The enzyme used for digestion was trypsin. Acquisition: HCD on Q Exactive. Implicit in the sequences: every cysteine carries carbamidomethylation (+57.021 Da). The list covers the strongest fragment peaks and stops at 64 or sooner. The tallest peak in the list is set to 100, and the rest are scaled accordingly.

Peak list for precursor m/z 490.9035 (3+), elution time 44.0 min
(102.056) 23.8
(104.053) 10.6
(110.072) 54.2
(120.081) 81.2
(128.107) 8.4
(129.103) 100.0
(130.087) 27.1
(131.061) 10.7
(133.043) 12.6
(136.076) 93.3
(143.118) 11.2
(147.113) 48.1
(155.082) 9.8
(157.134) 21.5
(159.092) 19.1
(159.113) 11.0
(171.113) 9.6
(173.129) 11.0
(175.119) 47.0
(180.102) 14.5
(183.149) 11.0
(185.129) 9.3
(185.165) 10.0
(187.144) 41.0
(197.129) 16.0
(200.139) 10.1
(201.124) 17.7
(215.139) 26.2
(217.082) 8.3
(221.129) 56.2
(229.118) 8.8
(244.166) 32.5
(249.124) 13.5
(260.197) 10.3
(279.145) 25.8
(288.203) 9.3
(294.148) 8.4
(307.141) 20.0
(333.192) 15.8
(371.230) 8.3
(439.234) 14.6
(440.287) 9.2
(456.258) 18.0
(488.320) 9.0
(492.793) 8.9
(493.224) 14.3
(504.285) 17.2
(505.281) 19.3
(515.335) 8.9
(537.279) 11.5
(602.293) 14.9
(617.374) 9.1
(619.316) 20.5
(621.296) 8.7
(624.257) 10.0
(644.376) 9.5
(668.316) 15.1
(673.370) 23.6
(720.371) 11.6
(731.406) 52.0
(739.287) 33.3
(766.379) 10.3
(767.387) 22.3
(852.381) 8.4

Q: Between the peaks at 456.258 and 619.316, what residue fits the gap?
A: The gap is 163.058, which matches tyrosine (Y), residue mass 163.063.

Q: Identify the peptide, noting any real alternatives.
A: KAQQYLDMCWK, near certain

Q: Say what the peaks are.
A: 129.10 is y1-H2O+, 136.08 is imm Y, 147.11 is y1+, 739.29 is y5+, 130.09 is y1-NH3+, 619.32 is b5+, 159.09 is imm W, 456.26 is b4+, 333.19 is y2+, 602.29 is b5-NH3+, 439.23 is b4-NH3+, 493.22 is y3+, 133.04 is imm C(cam), 104.05 is imm M, 200.14 is b2+, 624.26 is y4+, 852.38 is y6+

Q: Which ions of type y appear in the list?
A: y1, y2, y3, y4, y5 and y6.

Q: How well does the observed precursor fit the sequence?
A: Theoretical m/z 490.9005; mass error +6.2 ppm.